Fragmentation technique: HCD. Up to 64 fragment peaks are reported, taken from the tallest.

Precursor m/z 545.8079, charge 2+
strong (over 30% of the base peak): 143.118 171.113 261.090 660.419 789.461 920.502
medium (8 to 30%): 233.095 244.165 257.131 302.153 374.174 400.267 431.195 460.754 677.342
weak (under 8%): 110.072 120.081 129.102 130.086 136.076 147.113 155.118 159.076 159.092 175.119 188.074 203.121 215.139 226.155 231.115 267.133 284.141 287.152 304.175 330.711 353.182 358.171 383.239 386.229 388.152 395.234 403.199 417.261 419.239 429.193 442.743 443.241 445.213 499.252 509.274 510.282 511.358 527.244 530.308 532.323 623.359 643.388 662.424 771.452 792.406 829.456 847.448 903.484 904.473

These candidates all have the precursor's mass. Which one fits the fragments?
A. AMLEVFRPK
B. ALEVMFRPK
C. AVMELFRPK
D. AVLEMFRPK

C fits best.

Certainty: firm
Marked peaks: 147.113: y1, 244.165: y2, 400.267: y3, 660.419: y5, 330.711: y5^2+, 789.461: y6, 395.234: y6^2+, 920.502: y7, 460.754: y7^2+, 171.113: b2, 302.153: b3, 431.195: b4, 847.448: b7, 129.102: y1-18, 130.086: y1-17, 226.155: y2-18, 383.239: y3-17, 530.308: y4-17, 643.388: y5-17, 771.452: y6-18, 386.229: y6-18^2+, 903.484: y7-17, 284.141: b3-18, 143.118: a2, 403.199: a4, 203.121: internal-VM-28, 231.115: internal-VM, 233.095: internal-ME-28, 261.090: internal-ME, 304.175: internal-FR, 374.174: internal-MEL, 417.261: internal-LFR, 120.081: immonium F